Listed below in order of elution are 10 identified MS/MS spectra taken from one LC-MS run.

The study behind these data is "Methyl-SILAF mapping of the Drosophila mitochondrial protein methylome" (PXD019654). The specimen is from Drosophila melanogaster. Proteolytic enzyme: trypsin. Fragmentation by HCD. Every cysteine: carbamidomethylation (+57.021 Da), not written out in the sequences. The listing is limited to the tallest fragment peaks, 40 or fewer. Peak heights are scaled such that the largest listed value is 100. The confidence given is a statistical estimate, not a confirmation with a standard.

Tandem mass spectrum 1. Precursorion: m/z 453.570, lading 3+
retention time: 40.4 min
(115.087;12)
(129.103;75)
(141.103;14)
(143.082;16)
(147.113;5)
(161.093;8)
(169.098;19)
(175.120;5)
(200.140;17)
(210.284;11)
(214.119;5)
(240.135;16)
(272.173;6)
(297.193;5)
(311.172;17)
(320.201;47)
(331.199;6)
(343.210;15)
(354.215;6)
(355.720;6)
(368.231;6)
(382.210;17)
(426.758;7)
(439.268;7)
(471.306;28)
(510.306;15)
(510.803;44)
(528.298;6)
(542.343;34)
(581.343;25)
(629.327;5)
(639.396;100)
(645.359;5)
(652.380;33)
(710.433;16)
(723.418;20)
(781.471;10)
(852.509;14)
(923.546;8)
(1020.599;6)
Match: TSDGPQKVNTPSK, fairly confident
Elemental formula: C56H95N17O22; Matched intensity: 15%; Cleavages seen: 5 of 12
Marked peaks:
147.113 → y1
331.199 → y3
645.359 → y6
528.298 → y10(2+)
629.327 → y12(2+)
129.103 → y1-18
161.093 → a2

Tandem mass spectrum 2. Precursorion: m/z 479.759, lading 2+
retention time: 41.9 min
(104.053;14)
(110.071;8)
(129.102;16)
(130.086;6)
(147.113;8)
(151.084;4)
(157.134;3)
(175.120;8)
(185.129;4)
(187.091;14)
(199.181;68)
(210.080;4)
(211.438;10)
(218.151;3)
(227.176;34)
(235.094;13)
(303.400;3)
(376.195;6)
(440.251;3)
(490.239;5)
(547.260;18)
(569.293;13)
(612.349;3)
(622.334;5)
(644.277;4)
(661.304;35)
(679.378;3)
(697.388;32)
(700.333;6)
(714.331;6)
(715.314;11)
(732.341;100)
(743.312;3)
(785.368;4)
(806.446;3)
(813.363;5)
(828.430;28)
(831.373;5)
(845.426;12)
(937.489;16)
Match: LLANGNGGSR, confident
Elemental formula: C38H67N15O14; Matched intensity: 58%; Cleavages seen: 7 of 9
Marked peaks:
175.120 → y1
376.195 → y4
490.239 → y5
547.260 → y6
661.304 → y7
732.341 → y8
845.426 → y9
227.176 → b2
644.277 → y7-17
714.331 → y8-18
715.314 → y8-17
622.334 → b7-18
199.181 → a2
157.134 → internal-LA-28
185.129 → internal-LA

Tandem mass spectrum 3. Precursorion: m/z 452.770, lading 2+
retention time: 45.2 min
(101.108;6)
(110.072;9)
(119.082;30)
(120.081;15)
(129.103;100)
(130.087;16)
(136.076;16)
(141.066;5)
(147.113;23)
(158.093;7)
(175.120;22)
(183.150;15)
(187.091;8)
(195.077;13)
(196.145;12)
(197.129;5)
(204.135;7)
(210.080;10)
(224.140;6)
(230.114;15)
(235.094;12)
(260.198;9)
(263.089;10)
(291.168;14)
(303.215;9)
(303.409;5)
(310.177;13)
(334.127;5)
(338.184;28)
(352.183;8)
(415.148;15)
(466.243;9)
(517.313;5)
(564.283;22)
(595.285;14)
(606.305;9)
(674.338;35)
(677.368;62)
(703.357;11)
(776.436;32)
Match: KVILCSGK, confident
Elemental formula: C39H73N11O11S; Matched intensity: 42%; Cleavages seen: 6 of 7
Marked peaks:
147.113 → y1
204.135 → y2
291.168 → y3
564.283 → y5
677.368 → y6
776.436 → y7
129.103 → y1-18
130.087 → y1-17
101.108 → a1

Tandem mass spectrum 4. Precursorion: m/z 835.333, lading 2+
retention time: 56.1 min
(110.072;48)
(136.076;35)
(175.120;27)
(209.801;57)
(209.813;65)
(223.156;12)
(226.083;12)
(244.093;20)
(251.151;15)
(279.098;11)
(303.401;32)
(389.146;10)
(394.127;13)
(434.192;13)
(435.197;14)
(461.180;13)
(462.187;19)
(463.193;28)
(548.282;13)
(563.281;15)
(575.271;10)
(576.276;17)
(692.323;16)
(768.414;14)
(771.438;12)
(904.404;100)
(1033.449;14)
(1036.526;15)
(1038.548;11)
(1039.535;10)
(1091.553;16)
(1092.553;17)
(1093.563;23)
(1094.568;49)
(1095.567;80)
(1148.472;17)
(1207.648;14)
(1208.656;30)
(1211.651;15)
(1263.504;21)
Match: ENYDDEPDETASER, confident
Elemental formula: C66H96N18O33; Matched intensity: 31%; Cleavages seen: 8 of 13
Marked peaks:
175.120 → y1
563.281 → y5
692.323 → y6
904.404 → y8
1033.449 → y9
1148.472 → y10
1263.504 → y11
244.093 → b2
226.083 → b2-18
389.146 → b3-18
394.127 → internal-YDD
136.076 → immonium Y

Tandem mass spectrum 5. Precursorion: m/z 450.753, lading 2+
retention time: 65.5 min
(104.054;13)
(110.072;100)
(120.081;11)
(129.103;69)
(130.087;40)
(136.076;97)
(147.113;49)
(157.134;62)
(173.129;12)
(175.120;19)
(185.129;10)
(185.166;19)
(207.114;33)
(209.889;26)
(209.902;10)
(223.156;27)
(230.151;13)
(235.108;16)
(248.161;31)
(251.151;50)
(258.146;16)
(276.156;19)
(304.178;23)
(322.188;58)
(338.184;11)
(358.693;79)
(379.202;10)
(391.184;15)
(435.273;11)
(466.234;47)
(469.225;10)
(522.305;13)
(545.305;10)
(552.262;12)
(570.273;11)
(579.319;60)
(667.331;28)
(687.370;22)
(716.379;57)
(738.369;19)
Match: ALHLSMTK, confident
Elemental formula: C39H69N11O11S; Matched intensity: 68%; Cleavages seen: 6 of 7
Marked peaks:
147.113 → y1
248.161 → y2
379.202 → y3
466.234 → y4
579.319 → y5
716.379 → y6
358.693 → y6(2+)
185.129 → b2
322.188 → b3
435.273 → b4
522.305 → b5
129.103 → y1-18
130.087 → y1-17
230.151 → y2-18
304.178 → b3-18
157.134 → a2
223.156 → internal-LH-28
251.151 → internal-LH
338.184 → internal-HLS
469.225 → internal-HLSM
104.054 → immonium M
110.072 → immonium H

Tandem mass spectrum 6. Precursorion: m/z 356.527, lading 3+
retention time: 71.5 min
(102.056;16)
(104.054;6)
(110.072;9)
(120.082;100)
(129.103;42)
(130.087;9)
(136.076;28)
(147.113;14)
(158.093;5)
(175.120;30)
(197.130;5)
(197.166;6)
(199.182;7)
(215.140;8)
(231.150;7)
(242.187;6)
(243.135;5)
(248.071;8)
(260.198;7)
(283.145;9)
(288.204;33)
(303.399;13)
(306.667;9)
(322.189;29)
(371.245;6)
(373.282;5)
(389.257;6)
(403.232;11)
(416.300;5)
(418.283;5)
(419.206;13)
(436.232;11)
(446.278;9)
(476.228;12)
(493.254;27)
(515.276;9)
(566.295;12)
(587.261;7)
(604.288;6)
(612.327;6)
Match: KIFGEGNFR, confident
Elemental formula: C49H74N14O13; Matched intensity: 50%; Cleavages seen: 7 of 8
Marked peaks:
175.120 → y1
322.189 → y2
436.232 → y3
493.254 → y4
242.187 → b2
389.257 → b3
446.278 → b4
158.093 → y1-17
419.206 → y3-17
476.228 → y4-17
604.288 → y5-18
371.245 → b3-18
418.283 → a4
102.056 → immonium E
120.082 → immonium F

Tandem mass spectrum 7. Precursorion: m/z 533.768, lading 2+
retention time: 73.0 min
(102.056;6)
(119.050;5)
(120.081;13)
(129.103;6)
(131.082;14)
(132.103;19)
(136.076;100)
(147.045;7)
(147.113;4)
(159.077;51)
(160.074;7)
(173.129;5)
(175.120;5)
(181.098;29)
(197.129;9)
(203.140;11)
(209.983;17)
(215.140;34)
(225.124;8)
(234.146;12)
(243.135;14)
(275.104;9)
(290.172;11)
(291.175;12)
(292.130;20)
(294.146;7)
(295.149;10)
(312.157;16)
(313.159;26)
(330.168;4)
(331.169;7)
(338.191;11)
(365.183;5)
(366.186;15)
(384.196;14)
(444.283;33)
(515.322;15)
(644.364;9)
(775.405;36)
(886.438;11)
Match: YQMEAPLSK, confident
Elemental formula: C47H75N11O15S; Matched intensity: 40%; Cleavages seen: 6 of 8
Marked peaks:
147.113 → y1
234.146 → y2
444.283 → y4
515.322 → y5
644.364 → y6
775.405 → y7
292.130 → b2
129.103 → y1-18
886.438 → y8-17
275.104 → b2-17
102.056 → immonium E
136.076 → immonium Y

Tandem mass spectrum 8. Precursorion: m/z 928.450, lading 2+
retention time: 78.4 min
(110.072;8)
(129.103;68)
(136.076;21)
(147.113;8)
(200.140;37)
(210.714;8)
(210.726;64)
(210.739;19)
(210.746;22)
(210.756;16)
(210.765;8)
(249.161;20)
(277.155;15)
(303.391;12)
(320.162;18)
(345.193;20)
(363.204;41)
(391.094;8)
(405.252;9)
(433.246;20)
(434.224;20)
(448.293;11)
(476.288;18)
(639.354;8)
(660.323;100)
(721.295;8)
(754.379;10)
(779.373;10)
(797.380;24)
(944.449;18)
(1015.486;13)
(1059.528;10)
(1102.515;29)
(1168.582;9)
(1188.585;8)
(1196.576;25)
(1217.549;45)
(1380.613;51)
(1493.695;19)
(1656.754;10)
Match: AKYLYDSAFHPETGEK, confident
Elemental formula: C85H122N20O27; Matched intensity: 75%; Cleavages seen: 11 of 15
Marked peaks:
147.113 → y1
434.224 → y4
660.323 → y6
797.380 → y7
944.449 → y8
1015.486 → y9
1102.515 → y10
1217.549 → y11
1380.613 → y12
1493.695 → y13
1656.754 → y14
200.140 → b2
363.204 → b3
476.288 → b4
639.354 → b5
754.379 → b6
1196.576 → b10
129.103 → y1-18
779.373 → y7-18
345.193 → b3-18
448.293 → a4
1168.582 → a10
249.161 → internal-YL-28
277.155 → internal-YL
405.252 → internal-KYL
110.072 → immonium H
136.076 → immonium Y

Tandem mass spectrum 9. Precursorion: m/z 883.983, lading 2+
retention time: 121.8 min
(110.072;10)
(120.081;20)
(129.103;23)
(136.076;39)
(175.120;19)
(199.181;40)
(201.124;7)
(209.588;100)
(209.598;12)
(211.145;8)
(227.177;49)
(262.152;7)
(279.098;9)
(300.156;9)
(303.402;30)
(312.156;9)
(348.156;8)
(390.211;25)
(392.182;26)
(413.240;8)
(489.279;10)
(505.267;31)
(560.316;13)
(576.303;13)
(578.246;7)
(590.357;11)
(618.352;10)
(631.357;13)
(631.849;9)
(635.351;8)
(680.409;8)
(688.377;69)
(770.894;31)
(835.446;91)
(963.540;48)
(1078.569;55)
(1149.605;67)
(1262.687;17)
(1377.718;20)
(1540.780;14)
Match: LLYDLADKFGAAVGASR, confident
Elemental formula: C80H127N21O24; Matched intensity: 73%; Cleavages seen: 13 of 16
Marked peaks:
175.120 → y1
262.152 → y2
390.211 → y4
489.279 → y5
560.316 → y6
631.357 → y7
688.377 → y8
835.446 → y9
963.540 → y10
1078.569 → y11
1149.605 → y12
1262.687 → y13
631.849 → y13(2+)
1540.780 → y15
770.894 → y15(2+)
227.177 → b2
505.267 → b4
618.352 → b5
199.181 → a2
590.357 → a5
279.098 → internal-YD
300.156 → internal-DLA
392.182 → internal-LYD
120.081 → immonium F
136.076 → immonium Y

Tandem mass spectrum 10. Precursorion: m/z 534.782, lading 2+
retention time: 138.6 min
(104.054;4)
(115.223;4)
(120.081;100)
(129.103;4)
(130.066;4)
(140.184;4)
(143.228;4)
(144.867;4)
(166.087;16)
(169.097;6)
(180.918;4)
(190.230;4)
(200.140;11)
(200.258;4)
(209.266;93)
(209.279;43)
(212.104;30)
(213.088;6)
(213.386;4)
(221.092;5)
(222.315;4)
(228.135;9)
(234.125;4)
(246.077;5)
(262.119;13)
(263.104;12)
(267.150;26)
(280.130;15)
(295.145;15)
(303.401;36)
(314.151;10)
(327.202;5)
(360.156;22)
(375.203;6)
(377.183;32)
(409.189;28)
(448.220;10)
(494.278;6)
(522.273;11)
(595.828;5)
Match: FFNIVAPNF, confident
Elemental formula: C54H73N11O12; Matched intensity: 60%; Cleavages seen: 7 of 8
Marked peaks:
166.087 → y1
280.130 → y2
377.183 → y3
448.220 → y4
295.145 → b2
409.189 → b3
522.273 → b4
262.119 → y2-18
263.104 → y2-17
360.156 → y3-17
267.150 → a2
494.278 → a4
169.097 → internal-AP
200.140 → internal-NI-28
212.104 → internal-PN
228.135 → internal-NI
327.202 → internal-NIV
375.203 → internal-FNI
120.081 → immonium F